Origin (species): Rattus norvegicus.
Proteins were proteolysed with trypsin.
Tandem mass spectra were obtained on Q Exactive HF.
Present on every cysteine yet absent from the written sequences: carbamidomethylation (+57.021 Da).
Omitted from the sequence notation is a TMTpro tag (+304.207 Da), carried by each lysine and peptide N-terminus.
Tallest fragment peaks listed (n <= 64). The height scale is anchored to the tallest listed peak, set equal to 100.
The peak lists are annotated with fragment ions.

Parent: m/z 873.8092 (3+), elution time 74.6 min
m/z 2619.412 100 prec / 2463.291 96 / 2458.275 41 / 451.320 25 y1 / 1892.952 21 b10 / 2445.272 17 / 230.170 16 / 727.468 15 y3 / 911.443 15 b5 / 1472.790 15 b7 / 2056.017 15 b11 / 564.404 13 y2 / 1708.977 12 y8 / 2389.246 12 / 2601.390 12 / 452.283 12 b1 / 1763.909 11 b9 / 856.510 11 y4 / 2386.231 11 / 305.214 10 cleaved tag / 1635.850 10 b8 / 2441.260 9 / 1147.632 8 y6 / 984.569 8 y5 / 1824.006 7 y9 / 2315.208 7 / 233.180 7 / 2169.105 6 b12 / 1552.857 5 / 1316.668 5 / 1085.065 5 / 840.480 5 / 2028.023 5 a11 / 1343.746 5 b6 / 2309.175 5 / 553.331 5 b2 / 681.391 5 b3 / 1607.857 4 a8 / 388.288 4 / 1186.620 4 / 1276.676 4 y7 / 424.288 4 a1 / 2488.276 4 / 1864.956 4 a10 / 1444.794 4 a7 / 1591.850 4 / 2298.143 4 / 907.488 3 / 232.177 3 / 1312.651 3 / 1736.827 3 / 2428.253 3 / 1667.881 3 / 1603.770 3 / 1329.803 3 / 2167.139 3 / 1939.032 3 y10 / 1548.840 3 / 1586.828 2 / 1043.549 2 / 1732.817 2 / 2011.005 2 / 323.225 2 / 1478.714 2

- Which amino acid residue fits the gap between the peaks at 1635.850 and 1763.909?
  It works out to 128.059, which fits glutamine (Q) (residue mass 128.059).

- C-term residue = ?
  The residue is lysine (K).

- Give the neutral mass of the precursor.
  The neutral mass is 2618.406 Da, from (m/z − 1.00728) × 3.

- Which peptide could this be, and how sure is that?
  FTQDDKEYQEYLK
Probability correct: 0.99

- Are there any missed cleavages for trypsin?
  1 missed, following K6.

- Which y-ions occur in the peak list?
  y1, y2, y3, y4, y5, y6, y7, y8, y9 and y10.

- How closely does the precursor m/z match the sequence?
  The deviation from the calculated m/z of 873.8089 is +0.3 ppm.

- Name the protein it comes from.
  RNA guanine-7 methyltransferase activating subunit (Ramac, D4AD33), residues 19 to 31; the same sequence is also encoded elsewhere (other genes: 1).